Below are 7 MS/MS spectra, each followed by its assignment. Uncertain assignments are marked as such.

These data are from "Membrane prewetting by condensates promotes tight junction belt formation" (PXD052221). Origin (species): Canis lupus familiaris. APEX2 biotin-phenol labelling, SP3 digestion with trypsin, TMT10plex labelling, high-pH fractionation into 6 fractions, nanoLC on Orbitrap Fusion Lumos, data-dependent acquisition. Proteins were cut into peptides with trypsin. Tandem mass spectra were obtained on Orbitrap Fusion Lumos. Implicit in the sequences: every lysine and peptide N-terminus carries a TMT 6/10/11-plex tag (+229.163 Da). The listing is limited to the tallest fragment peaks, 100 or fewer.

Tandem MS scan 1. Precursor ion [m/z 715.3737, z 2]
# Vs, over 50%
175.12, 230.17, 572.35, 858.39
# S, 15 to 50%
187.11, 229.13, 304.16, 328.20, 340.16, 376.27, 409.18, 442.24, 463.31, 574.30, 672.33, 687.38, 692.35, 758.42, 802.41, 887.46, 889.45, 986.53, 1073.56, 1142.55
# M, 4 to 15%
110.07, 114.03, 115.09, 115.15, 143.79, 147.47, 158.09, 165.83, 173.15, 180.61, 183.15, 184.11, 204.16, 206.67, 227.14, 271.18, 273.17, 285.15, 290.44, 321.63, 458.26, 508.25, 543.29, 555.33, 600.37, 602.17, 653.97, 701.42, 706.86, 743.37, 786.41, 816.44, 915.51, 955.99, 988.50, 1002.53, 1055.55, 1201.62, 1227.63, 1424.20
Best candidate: unidentified

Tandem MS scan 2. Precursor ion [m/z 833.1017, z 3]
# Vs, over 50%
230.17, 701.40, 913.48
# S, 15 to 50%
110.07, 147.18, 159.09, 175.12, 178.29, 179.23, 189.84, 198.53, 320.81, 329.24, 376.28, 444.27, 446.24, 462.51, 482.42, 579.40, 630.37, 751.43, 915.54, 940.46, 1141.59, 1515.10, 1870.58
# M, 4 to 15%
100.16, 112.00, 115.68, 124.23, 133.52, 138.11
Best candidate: not identified

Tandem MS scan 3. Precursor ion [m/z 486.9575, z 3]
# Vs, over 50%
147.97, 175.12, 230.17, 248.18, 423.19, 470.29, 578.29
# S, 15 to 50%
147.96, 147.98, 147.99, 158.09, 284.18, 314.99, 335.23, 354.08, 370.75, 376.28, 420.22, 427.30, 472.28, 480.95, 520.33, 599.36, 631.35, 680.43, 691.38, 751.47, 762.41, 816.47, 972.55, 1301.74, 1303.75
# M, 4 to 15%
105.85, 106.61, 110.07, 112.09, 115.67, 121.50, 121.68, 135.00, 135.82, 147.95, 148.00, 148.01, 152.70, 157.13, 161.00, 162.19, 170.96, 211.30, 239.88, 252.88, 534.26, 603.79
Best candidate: TRPLALGTTGSR, 98%
Explained intensity: 43%
Residues whose order the peaks leave open: T1-R2, P3-L4, G7-T8, T9-G10
Assigned peaks: R-NH3 immonium (112.09); y1-NH3 (158.09); y1 (175.12); intact tag (230.17); b3-NH3^2+ (284.18); y4 (420.22); b2-NH3 (470.29); precursor-H2O^3+ (480.95); b8^2+ (520.33); y6 (578.29); b10^2+ (599.36); b4-NH3 (680.43); y7 (691.38); b5-NH3 (751.47); y8 (762.41); y10 (972.55)

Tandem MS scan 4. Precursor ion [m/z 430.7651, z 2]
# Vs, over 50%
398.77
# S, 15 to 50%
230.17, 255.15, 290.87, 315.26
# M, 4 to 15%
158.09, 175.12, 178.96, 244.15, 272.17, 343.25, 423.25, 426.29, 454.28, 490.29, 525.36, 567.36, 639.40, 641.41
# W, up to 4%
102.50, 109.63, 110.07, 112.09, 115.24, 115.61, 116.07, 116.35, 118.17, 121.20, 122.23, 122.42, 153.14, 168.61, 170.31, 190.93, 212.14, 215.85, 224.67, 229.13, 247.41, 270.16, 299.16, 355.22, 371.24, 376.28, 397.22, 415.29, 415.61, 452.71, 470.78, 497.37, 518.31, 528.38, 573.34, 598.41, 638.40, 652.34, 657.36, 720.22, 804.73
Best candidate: not identified

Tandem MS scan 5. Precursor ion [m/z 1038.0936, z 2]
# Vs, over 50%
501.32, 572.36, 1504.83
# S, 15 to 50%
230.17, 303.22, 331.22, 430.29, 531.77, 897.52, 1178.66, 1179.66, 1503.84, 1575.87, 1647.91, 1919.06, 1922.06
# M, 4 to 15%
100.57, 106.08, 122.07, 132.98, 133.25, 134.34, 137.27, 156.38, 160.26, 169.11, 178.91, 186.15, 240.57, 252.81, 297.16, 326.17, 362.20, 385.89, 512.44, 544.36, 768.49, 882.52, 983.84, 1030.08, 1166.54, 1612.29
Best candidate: TVAAPVEPAQLAGPQLQR, 90%
Explained intensity: 50%
Residues whose order the peaks leave open: P5-V6, P8-Q10, L11-R18
Assigned peaks: intact tag (230.17); int. PAQ (297.16); a1 (303.22); int. PVE (326.17); b1 (331.22); b2 (430.29); b3 (501.32); a4 (544.36); b4 (572.36); b6 (768.49); y8 (882.52); b7 (897.52); y11 (1178.66); y14 (1503.84)

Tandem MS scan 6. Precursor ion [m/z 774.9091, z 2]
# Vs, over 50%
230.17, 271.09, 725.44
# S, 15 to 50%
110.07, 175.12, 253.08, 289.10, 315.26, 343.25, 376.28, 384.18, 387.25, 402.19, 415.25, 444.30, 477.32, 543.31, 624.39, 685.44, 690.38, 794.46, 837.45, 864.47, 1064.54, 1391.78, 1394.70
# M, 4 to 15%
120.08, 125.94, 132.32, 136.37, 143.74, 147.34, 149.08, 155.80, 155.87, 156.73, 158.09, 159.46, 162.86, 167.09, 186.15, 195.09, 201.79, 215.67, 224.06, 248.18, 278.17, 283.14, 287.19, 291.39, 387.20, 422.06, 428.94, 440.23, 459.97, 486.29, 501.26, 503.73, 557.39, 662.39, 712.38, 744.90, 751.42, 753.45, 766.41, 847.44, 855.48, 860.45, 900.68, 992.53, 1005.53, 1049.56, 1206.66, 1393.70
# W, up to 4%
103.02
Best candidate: GQAGFFPAPGGASR, 90%
Explained intensity: 22%
Residues whose order the peaks leave open: P7-A8, P9-S13
Assigned peaks: F immonium (120.08); y1-NH3 (158.09); y1 (175.12); intact tag (230.17); b1 (287.19); a2 (387.25); b2 (415.25); b3 (486.29); b4 (543.31); b5 (690.38); y8 (712.38); b6 (837.45); b8 (1005.53)

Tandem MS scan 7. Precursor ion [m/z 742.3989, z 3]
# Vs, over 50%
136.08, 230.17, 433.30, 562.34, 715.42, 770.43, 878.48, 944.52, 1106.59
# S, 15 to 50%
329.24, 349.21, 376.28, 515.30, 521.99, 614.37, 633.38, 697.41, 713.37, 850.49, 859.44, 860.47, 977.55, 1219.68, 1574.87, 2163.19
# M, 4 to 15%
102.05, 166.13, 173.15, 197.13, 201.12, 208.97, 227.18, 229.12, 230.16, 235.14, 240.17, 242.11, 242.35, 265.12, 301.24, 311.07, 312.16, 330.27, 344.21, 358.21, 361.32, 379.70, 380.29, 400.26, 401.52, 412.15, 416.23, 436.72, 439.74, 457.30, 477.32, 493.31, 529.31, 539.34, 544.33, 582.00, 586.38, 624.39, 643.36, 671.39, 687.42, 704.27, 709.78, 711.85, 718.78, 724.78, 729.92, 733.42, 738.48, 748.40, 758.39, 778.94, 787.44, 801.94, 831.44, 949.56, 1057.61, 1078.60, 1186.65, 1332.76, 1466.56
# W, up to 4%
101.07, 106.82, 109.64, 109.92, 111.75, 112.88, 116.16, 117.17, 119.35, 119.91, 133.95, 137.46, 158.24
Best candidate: not identified